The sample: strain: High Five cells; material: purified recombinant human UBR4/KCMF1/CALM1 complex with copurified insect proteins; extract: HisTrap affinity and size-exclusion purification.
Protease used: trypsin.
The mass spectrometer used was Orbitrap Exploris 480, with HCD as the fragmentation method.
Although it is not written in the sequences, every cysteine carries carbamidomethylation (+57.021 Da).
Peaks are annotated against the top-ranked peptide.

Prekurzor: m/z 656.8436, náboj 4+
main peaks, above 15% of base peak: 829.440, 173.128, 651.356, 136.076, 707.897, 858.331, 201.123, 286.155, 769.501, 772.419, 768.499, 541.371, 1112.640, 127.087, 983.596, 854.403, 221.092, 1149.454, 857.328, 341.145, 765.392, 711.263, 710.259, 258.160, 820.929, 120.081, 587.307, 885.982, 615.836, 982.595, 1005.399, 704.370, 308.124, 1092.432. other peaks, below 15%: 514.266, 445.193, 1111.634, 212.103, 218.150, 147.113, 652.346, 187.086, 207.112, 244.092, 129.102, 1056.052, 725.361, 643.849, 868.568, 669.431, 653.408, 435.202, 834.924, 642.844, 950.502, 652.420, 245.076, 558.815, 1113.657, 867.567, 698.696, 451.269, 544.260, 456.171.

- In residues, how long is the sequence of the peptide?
  A total of 22 residues.

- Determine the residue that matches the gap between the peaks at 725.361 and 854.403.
  The match is glutamate (E): gap 129.042, residue mass 129.043.

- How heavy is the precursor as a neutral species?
  It comes to 2623.345 Da, via (m/z − 1.00728) × 4.

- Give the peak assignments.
  147.11 = y1 +K, 451.27 = y7²⁺, 558.82 = y9²⁺ +TN, 615.84 = y10²⁺ +N, 651.36 = y11²⁺ +A, 707.90 = y12²⁺ +I, 772.42 = y13²⁺ +E, 829.44 = y14²⁺ +N, 885.98 = y15²⁺ +I, 950.50 = y16²⁺ +E, 1056.05 = y18²⁺ +PN, 704.37 = y18³⁺, 286.16 = b2 +VW, 514.27 = b4 +LD, 725.36 = b6 +PN, 854.40 = b7 +E, 129.10 = y1-H2O, 642.84 = y11-NH3²⁺, 820.93 = y14-NH3²⁺, 258.16 = a2, 652.35 = p-H2O⁴⁺, 341.15 = internal-PNE, 456.17 = internal-DPNE

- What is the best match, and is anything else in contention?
  VWLDPNEINEIANTNSRQNIRK
Probability correct: 99%

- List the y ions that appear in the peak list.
  y1, y7, y9, y10, y11, y12, y13, y14, y15, y16 and y18.

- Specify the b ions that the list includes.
  b2, b4, b6 and b7.

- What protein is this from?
  Ribosomal protein L19 (LOC113496638, A0A7E5VTX2), residues 22 to 43.

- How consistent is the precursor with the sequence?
  The expected m/z is 656.8439, making the error -0.5 ppm.